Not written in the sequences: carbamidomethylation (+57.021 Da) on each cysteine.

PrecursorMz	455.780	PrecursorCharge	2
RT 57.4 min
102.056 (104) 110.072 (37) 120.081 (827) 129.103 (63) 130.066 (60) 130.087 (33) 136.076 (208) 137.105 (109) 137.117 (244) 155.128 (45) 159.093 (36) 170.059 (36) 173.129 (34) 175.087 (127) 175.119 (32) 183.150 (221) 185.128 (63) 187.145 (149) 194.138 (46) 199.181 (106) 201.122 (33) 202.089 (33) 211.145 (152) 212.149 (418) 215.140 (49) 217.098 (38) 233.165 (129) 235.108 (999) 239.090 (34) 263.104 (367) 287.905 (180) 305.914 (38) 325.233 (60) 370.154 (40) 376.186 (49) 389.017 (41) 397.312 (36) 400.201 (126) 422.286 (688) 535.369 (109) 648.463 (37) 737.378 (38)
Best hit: DFLIPIGK[Label:13C(6)15N(2)] (99%)
PTMs: a heavy SILAC label on K8; Molecular formula: C38[13C]6H71N7[15N]2O11; Calculated mass: 909.5415 Da; Explained intensity: 68%
Matched peaks:
120.081 → imm. F
137.117 → y1-H2O
155.128 → y1
183.150 → int. IP-CO
194.138 → y2-H2O
211.145 → int. IP
212.149 → y2
235.108 → a2
263.104 → b2
325.233 → y3
376.186 → b3
422.286 → y4
535.369 → y5
648.463 → y6

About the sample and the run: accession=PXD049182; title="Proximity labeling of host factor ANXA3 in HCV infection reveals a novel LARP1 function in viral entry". Sample conditions: organism: Homo sapiens; hepatitis C virus; strain: Huh7.5; material: cell lysate streptavidin pull-down; extract: biotinylated proteins, streptavidin enrichment, in-gel trypsin digest. The peptides result from digestion with trypsin. Measured on Q Exactive (HCD).